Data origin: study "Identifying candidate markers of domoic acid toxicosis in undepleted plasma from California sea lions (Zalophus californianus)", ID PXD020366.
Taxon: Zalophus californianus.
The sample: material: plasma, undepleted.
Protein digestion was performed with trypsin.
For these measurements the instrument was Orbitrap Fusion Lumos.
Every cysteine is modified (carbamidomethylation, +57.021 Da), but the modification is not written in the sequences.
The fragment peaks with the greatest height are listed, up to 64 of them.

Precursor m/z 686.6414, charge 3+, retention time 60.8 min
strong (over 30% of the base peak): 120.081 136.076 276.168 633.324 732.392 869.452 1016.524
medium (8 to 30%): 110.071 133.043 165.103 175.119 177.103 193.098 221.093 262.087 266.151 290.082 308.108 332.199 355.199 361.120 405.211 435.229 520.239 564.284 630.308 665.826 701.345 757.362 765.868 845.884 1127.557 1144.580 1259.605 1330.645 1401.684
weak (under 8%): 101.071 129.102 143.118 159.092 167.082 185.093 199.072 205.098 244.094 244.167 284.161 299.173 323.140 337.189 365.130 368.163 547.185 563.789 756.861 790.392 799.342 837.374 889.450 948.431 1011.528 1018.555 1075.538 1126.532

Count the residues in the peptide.
Peptide length = 17 residues.

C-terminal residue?
That is arginine (R).

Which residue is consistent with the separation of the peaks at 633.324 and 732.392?
The difference is 99.068, which corresponds to valine (V), residue mass 99.068.

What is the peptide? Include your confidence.
YGFCEAADQFHVLDETR (99%)

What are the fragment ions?
immonium Q (101.07), immonium H (110.07), immonium F (120.08), immonium C(cam) (133.04), immonium Y (136.08), y1 (175.12), internal GF-CO (177.10), a2 (193.10), internal GF (205.10), b2 (221.09), internal DQ (244.09), internal CE-CO (262.09), y2 (276.17), internal CE (290.08), internal FC (308.11), internal CEA (361.12), internal GFC (365.13), b3 (368.16), y3 (405.21), y7++ (435.23), y4 (520.24), y9-H2O++ (563.79), y9-NH3++ (564.28), y10++ (630.31), y5 (633.32), y11++ (665.83), y12++ (701.35), y6 (732.39), y13-H2O++ (756.86), y13-H2O++ isotope (757.36), y13++ (765.87), y14-NH3++ (837.37), y14++ (845.88), y7 (869.45), y8 (1016.52), y9-NH3 (1127.56), y9 (1144.58), y10 (1259.61), y11 (1330.65), y12 (1401.68)

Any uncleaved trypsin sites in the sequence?
No, none.